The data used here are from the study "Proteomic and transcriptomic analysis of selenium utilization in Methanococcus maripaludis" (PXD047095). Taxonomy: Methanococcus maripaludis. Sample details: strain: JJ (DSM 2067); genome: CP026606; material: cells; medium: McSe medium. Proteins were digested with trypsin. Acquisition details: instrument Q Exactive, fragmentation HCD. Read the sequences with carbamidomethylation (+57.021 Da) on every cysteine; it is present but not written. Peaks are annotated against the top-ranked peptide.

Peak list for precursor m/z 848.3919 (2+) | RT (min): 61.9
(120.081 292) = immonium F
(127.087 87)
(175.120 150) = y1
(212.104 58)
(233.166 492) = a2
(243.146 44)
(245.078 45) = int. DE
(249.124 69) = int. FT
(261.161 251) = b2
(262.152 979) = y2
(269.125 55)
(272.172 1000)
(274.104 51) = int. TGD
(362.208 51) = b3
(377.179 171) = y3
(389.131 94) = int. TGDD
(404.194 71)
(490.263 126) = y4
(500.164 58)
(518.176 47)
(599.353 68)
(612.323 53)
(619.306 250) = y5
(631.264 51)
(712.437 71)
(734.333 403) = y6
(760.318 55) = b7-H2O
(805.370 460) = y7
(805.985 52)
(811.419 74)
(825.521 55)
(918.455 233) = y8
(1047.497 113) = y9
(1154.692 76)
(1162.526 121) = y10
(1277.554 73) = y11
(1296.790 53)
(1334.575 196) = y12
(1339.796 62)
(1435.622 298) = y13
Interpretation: IFTGDDELADELDSR
Assignment confidence: almost certain
Modified residues: none
Elemental formula: C71H110N18O30
Calculated monoisotopic mass: 1694.7635 Da
Bonds covered: 13 of 14
Neutral mass: 1694.769 Da